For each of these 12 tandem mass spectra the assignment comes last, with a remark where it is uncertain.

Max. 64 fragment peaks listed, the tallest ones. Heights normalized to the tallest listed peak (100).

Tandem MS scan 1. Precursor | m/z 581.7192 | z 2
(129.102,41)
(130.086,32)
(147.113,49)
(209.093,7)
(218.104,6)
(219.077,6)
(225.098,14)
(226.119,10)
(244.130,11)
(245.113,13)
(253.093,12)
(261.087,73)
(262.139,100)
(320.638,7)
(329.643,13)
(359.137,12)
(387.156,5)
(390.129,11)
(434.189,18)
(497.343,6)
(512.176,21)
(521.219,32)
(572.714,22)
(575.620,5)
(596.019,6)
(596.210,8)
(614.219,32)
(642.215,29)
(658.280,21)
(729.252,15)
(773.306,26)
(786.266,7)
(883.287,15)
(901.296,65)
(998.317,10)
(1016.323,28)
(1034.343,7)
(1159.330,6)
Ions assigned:
147.113 → y1 +K
262.139 → y2 +D
434.189 → y4 +GD
521.219 → y5 +S
658.280 → y6 +H
329.643 → y6²⁺
773.306 → y7 +D
387.156 → y7²⁺
261.087 → b2 +YD(-h2o)
390.129 → b3 +E
642.215 → b5 +DH
729.252 → b6 +S
786.266 → b7 +G
901.296 → b8 +D
1016.323 → b9 +D
129.102 → y1-H2O
130.086 → y1-NH3
244.130 → y2-H2O
245.113 → y2-NH3
320.638 → y6-H2O²⁺
883.287 → b8-H2O
998.317 → b9-H2O
614.219 → a5
572.714 → p-H2O²⁺
225.098 → int. HS
253.093 → int. DH
Putative peptide: YD(-h2o)EDHSGDDK
Confidence: strong
Runners-up: none in contention
Chemical formula: C47H63N13O22 | Theoretical neutral mass: 1161.4211 Da | Bonds covered: 8 of 9

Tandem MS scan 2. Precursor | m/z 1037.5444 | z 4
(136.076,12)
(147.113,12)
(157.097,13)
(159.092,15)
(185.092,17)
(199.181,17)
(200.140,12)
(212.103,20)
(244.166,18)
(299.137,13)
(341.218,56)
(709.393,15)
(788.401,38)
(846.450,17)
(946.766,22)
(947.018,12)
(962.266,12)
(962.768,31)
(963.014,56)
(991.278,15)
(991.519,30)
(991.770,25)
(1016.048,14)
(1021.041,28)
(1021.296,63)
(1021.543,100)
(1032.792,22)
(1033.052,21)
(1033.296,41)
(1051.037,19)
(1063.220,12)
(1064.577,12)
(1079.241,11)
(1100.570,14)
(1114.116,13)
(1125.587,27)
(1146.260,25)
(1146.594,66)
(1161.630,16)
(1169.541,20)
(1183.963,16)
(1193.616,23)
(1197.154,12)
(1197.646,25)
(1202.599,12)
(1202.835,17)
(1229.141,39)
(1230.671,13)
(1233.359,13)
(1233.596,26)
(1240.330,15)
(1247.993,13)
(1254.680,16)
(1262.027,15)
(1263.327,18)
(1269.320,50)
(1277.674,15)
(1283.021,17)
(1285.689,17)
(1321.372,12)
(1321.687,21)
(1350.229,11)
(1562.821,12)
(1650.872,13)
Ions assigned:
147.113 → y1 +K
244.166 → y2 +P
341.218 → y3 +P
1193.616 → y20²⁺
1229.141 → y21²⁺ +A
1285.689 → y22²⁺ +L
1100.570 → y29³⁺
1146.260 → y30³⁺ +H
1183.963 → y31³⁺ +L
1283.021 → y34³⁺ +PSL
185.092 → b2 +SP
299.137 → b3 +N
709.393 → b7
846.450 → b8 +H
788.401 → b15²⁺
1161.630 → y20-CH4SO²⁺
157.097 → a2
1021.041 → p-CH4SO⁴⁺
1032.792 → p-NH3⁴⁺
159.092 → immonium W
1021.296 → p-CH4SO⁴⁺ iso1
1021.543 → p-CH4SO⁴⁺ iso2
1146.594 → y30³⁺ iso1
Putative peptide: SPNPSLLHLC(cam)GSLAQLAC(cam)VEPVRLQAWLTRM(ox)TTSPPK as its M+2 isotope
Confidence: strong
Runners-up: none in contention
Chemical formula: C181H298N52O53S3 | Theoretical neutral mass: 4144.1384 Da | Bonds covered: 11 of 36

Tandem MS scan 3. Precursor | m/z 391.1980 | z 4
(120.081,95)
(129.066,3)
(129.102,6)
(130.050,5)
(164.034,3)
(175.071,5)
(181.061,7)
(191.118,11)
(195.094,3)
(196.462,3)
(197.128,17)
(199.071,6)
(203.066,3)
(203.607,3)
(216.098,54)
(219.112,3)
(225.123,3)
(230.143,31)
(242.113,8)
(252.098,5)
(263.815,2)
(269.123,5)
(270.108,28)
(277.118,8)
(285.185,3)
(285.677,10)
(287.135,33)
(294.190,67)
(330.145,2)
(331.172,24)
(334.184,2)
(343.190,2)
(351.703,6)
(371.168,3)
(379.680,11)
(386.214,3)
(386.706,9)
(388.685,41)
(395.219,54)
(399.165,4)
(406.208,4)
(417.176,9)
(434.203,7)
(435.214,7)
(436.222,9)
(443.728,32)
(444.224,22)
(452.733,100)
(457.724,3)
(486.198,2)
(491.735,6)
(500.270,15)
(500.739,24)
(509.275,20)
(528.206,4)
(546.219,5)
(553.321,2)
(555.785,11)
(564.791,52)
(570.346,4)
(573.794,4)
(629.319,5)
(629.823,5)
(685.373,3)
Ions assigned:
294.190 → y5²⁺
196.462 → y5³⁺
351.703 → y6²⁺ +D
395.219 → y7²⁺ +S
263.815 → y7³⁺
443.728 → y8²⁺ +D(-h2o)
500.270 → y9²⁺ +L
564.791 → y10²⁺ +E
216.098 → b2 +SQ
287.135 → b3 +A
434.203 → b4 +F
129.102 → y1-H2O
570.346 → y5-NH3
285.677 → y5-NH3²⁺
685.373 → y6-NH3
343.190 → y6-NH3²⁺
386.214 → y7-H2O²⁺
386.706 → y7-NH3²⁺
435.214 → y8-NH3²⁺
555.785 → y10-H2O²⁺
629.319 → y11-H2O²⁺
199.071 → b2-NH3
269.123 → b3-H2O
270.108 → b3-NH3
417.176 → b4-NH3
546.219 → b5-NH3
406.208 → a4
175.071 → int. SD-CO
191.118 → int. AF-CO
203.066 → int. SD
219.112 → int. AF
277.118 → int. FE
120.081 → immonium F
629.823 → y11-H2O²⁺ iso1
Putative peptide: SQAFELD(-h2o)SDARRGK
Confidence: weak
Runners-up: SQAFE(-h2o)LDSDARRGK, very weak; SQAFELDS(-h2o)DARRGK, very weak

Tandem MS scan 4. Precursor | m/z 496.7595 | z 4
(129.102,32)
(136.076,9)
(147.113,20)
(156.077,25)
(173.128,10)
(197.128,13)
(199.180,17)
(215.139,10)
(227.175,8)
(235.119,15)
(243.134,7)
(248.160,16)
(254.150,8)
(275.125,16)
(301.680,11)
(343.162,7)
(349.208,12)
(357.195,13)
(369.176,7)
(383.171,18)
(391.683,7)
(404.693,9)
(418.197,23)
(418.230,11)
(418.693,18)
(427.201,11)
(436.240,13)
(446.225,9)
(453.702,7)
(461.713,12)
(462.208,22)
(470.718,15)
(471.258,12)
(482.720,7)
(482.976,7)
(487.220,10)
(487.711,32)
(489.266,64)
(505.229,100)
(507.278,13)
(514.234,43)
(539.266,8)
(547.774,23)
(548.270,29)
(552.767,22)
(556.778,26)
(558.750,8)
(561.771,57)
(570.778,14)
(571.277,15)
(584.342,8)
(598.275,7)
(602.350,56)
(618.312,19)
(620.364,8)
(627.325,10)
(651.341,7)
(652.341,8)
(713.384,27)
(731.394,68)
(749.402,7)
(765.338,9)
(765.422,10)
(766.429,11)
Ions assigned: nothing assigned
Putative peptide: no peptide assigned

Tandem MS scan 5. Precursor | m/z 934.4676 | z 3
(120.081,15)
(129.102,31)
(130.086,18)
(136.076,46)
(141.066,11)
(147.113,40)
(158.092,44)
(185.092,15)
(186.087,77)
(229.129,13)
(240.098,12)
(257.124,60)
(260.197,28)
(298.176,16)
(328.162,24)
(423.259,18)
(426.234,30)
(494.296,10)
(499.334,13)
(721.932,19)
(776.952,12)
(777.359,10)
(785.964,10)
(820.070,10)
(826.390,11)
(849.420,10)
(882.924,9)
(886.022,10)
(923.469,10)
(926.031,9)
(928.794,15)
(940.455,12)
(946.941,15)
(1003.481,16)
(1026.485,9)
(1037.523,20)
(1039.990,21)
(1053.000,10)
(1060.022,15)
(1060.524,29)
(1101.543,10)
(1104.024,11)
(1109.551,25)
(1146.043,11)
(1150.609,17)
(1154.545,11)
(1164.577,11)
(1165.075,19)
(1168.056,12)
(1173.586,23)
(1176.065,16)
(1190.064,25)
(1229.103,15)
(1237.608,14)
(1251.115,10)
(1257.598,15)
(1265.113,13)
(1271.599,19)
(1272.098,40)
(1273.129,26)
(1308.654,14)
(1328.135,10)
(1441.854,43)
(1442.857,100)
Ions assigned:
147.113 → y1 +K
260.197 → y2 +L
423.259 → y3 +Y
494.296 → y4 +A
298.176 → y5²⁺ +T
1037.523 → y9
1150.609 → y10 +I
946.941 → y16²⁺
1003.481 → y17²⁺ +L
1060.022 → y18²⁺ +L
1109.551 → y19²⁺ +V
1173.586 → y20²⁺ +Q
1237.608 → y21²⁺ +Q
1273.129 → y22²⁺ +A
1308.654 → y23²⁺ +A
186.087 → b2 +NA
257.124 → b3 +A
328.162 → b4 +A
129.102 → y1-H2O
130.086 → y1-NH3
1164.577 → y20-H2O²⁺
1165.075 → y20-NH3²⁺
1229.103 → y21-NH3²⁺
240.098 → b3-NH3
158.092 → a2
229.129 → a3
928.794 → p-NH3³⁺
120.081 → immonium F
136.076 → immonium Y
1060.524 → y18²⁺ iso1
Putative peptide: NAAAQQVLLENNFTVINAEQTAYLK plus a potassium ion in place of a proton (+37.956 Da), site not determined
Confidence: strong
Runners-up: none in contention

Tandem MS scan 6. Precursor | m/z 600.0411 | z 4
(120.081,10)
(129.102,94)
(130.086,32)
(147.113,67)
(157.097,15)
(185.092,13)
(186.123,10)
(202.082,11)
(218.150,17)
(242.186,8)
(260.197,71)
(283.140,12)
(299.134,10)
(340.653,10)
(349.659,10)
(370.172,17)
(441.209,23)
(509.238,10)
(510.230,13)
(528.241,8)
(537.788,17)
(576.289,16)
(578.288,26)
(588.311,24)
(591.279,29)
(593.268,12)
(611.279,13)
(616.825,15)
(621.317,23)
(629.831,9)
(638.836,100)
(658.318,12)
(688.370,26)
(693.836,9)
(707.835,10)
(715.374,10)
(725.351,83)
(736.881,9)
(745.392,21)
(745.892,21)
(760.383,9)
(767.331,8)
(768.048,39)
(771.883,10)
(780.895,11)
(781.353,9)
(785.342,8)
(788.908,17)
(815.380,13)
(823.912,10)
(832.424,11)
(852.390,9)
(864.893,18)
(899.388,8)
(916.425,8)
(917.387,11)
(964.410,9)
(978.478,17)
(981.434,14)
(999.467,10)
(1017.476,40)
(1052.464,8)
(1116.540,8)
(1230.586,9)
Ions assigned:
147.113 → y1 +K
260.197 → y2 +I
578.288 → y22⁴⁺
185.092 → b2 +SP
299.134 → b3 +N
370.172 → b4 +A
441.209 → b5 +A
528.241 → b6 +S
917.387 → b10
129.102 → y1-H2O
130.086 → y1-NH3
242.186 → y2-H2O
537.788 → y10-H2O²⁺
510.230 → b6-H2O
611.279 → b7-H2O
785.342 → b9-H2O
899.388 → b10-H2O
157.097 → a2
283.140 → int. PNA
120.081 → immonium F
Putative peptide: SPNAASTSSNVTM(cam)TRGAANFDIK
Confidence: very weak
Runners-up: SPNAASTSSNVTMTRGAANFD(cam)IK, very weak

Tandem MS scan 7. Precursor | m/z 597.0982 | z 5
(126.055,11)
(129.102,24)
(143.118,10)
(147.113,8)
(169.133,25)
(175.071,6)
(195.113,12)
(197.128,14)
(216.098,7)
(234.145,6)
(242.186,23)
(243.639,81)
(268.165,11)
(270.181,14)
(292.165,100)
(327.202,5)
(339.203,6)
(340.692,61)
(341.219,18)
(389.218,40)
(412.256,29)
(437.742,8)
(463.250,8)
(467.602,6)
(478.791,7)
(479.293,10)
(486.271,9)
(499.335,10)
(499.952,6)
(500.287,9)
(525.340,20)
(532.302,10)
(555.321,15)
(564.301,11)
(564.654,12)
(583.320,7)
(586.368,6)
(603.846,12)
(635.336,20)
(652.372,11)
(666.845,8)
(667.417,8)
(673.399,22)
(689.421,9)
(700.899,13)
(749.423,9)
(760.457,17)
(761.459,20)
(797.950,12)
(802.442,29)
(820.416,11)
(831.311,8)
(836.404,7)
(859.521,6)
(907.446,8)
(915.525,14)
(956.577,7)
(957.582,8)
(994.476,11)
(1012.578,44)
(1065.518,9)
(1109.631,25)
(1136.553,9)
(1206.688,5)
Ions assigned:
147.113 → y1 +K
234.145 → y2 +S
463.250 → y4 +TQ
564.301 → y5 +T
635.336 → y6 +A
820.416 → y8 +GQ
907.446 → y9 +S
994.476 → y10 +S
1065.518 → y11 +A
1136.553 → y12 +A
666.845 → y14²⁺ +PV
270.181 → b2 +(cam)-VL
341.219 → b3 +A
412.256 → b4 +A
525.340 → b5 +L
667.417 → b7 +AA
129.102 → a1
242.186 → a2
268.165 → int. APV
327.202 → int. AALA
339.203 → int. APVA
Putative peptide: (cam)-VLAALAASSGSSSASSSSAPVAASSGQATTQSK
Confidence: moderate
Runners-up: none in contention

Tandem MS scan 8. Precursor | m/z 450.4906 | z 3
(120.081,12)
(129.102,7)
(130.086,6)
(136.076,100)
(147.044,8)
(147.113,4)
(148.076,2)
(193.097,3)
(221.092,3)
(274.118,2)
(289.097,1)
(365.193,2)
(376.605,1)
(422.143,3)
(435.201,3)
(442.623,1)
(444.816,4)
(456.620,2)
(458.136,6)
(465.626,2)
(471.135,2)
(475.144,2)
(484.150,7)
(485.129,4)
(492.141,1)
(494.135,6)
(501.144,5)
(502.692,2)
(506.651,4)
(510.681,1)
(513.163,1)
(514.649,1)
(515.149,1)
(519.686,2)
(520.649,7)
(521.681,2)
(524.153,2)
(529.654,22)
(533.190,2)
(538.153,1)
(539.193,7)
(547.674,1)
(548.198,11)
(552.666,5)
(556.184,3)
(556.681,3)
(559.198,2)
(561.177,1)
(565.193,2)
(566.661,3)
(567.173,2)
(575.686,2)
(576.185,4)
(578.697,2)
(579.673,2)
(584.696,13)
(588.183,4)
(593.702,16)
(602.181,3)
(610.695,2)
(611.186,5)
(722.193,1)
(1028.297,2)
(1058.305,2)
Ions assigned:
147.113 → y1 +K
435.201 → y4 +C(cam)GA
588.183 → y5 +D(ca)
521.681 → y8²⁺ +FFC(cam)
565.193 → y9²⁺ +S
593.702 → y10²⁺ +G
221.092 → b2 +YG
129.102 → y1-H2O
130.086 → y1-NH3
513.163 → y8-NH3²⁺
556.184 → y9-H2O²⁺
556.681 → y9-NH3²⁺
584.696 → y10-H2O²⁺
193.097 → a2
444.816 → p-NH3³⁺
289.097 → int. C(cam)GA
120.081 → immonium F
136.076 → immonium Y
Putative peptide: YGSFFC(cam)DC(cam)GAK plus a calcium ion in place of two protons (+37.947 Da), site not determined
Confidence: strong
Runners-up: none in contention

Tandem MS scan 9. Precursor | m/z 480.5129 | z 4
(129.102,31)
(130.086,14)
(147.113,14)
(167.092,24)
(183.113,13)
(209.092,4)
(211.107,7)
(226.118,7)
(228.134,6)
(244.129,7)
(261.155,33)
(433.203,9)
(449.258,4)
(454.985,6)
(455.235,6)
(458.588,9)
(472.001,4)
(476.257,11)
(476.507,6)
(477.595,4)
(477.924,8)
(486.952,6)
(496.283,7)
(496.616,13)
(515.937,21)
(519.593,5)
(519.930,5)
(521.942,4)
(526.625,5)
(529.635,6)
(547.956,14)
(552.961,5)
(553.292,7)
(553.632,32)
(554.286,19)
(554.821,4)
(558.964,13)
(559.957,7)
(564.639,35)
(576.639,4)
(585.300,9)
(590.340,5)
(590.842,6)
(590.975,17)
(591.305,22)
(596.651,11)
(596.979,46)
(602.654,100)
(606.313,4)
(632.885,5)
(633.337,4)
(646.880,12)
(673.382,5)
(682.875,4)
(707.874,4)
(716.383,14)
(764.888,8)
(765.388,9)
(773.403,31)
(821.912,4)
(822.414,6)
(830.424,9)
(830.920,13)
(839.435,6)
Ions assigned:
147.113 → y1 +K
261.155 → y2 +N
433.203 → y4 +GD
633.337 → y11²⁺
682.875 → y12²⁺ +V
526.625 → y14³⁺ +GR
564.639 → y15³⁺ +N
602.654 → y16³⁺ +N
228.134 → b2 +LN
554.821 → b10²⁺
646.880 → b12²⁺ +IA
496.283 → b13³⁺ +H(cam)
553.632 → b15³⁺ +GD
129.102 → y1-H2O
130.086 → y1-NH3
244.129 → y2-NH3
211.107 → b2-NH3
822.414 → b8-NH3
476.257 → p-NH3⁴⁺
476.507 → p-NH3⁴⁺ iso1
Putative peptide: LNNGRVANLRIAH(cam)GDNK
Confidence: moderate
Runners-up: none in contention

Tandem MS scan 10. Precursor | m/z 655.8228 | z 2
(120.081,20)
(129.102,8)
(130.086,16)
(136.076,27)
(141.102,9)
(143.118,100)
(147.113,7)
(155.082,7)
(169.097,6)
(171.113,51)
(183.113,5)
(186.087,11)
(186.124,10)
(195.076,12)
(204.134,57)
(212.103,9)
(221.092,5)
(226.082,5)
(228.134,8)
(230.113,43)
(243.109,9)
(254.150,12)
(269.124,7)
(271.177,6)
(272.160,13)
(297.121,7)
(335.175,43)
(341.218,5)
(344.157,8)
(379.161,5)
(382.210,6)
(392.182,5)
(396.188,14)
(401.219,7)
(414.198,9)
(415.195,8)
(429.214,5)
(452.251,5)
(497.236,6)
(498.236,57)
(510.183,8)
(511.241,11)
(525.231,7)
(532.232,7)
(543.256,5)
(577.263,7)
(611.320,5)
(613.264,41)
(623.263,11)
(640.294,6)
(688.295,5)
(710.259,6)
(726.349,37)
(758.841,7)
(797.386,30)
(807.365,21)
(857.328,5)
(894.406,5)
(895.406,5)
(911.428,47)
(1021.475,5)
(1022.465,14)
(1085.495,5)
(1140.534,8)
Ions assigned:
147.113 → y1 +K
335.175 → y2 +M(cam)
498.236 → y3 +Y
613.264 → y4 +D
726.349 → y5 +L
797.386 → y6 +A
911.428 → y7 +N
1140.534 → y9 +TQ
171.113 → b2 +GI
272.160 → b3 +T
129.102 → y1-H2O
130.086 → y1-NH3
894.406 → y7-NH3
1021.475 → y8-H2O
1022.465 → y8-NH3
511.241 → y8-H2O²⁺
254.150 → b3-H2O
382.210 → b4-H2O
497.236 → b5-NH3
143.118 → a2
186.087 → int. NA
212.103 → int. TQ-H2O
230.113 → int. TQ
243.109 → int. QN
344.157 → int. TQN
392.182 → int. LDY
414.198 → int. NALD
415.195 → int. TQNA
136.076 → immonium Y
895.406 → y7-NH3 iso1
Putative peptide: GITQNALDYM(cam)K
Confidence: moderate
Runners-up: none in contention

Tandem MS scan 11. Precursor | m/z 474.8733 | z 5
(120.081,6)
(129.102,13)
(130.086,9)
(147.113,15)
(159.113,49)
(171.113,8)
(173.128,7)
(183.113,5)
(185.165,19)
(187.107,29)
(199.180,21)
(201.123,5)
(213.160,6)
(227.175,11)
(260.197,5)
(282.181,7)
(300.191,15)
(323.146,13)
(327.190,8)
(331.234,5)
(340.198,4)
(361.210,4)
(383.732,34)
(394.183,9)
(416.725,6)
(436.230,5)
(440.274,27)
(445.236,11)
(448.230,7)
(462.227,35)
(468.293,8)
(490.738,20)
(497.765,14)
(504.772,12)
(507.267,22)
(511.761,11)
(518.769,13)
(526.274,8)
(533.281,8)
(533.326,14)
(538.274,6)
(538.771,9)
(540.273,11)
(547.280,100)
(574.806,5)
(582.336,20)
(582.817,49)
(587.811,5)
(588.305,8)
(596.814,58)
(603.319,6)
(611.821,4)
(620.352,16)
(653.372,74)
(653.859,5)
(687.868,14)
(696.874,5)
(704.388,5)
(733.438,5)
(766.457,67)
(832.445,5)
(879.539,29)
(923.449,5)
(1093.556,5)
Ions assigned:
147.113 → y1 +K
260.197 → y2 +I
331.234 → y3 +A
468.293 → y4 +H
582.336 → y5 +N
653.372 → y6 +A
327.190 → y6²⁺
766.457 → y7 +L
383.732 → y7²⁺
879.539 → y8 +I
440.274 → y8²⁺
533.326 → y10²⁺ +SV
171.113 → b1 +(cam)-L
704.388 → b7
832.445 → b8 +Q
416.725 → b8²⁺
445.236 → b9²⁺ +G
518.769 → b10²⁺ +F
1093.556 → b11 +G
547.280 → b11²⁺
596.814 → b12²⁺ +V
696.874 → b14²⁺ +LS
129.102 → y1-H2O
130.086 → y1-NH3
436.230 → b9-H2O²⁺
538.274 → b11-H2O²⁺
538.771 → b11-NH3²⁺
587.811 → b12-H2O²⁺
588.305 → b12-NH3²⁺
687.868 → b14-H2O²⁺
159.113 → int. SV-CO
173.128 → int. LS-CO
183.113 → int. LS-H2O
185.165 → int. VL-CO
187.107 → int. SV
199.180 → int. IL-CO
201.123 → int. LS
213.160 → int. VL
227.175 → int. IL
282.181 → int. VLS-H2O
300.191 → int. VLS
323.146 → int. GHQ
340.198 → int. GPGK
394.183 → int. ANHA
120.081 → immonium F
Putative peptide: (cam)-LGPGKGHQGFGVLSVILANHAIK
Confidence: weak
Runners-up: LGPGKGH(cam)QGFGVLSVILANHAIK, very weak; LGPGK(cam)GHQGFGVLSVILANHAIK, very weak

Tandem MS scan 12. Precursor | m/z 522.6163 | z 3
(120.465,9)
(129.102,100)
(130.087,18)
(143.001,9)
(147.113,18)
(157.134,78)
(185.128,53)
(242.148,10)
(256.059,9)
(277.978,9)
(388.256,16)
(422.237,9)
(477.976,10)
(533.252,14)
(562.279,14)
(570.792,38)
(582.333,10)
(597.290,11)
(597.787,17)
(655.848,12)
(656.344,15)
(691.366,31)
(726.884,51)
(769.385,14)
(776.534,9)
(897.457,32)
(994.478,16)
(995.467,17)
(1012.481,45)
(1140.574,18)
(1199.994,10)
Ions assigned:
147.113 → y1 +K
388.256 → y3 +QL
582.333 → y5 +GH
897.457 → y8 +NSN
1012.481 → y9 +N(deam)
1140.574 → y10 +K
570.792 → y10²⁺
655.848 → y12²⁺ +GI
691.366 → y13²⁺ +A
726.884 → y14²⁺ +A
185.128 → b2 +IA
129.102 → y1-H2O
130.087 → y1-NH3
994.478 → y9-H2O
995.467 → y9-NH3
562.279 → y10-NH3²⁺
157.134 → a2
242.148 → int. QL
656.344 → y12²⁺ iso1
Putative peptide: IAAGIKN(deam)NSNGHQLK
Confidence: moderate
Runners-up: IAAGIKNNSN(deam)GHQLK, very weak

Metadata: The proteins were cleaved with trypsin. The fragmentation method was HCD, and the measurements were made on Orbitrap Exploris 480.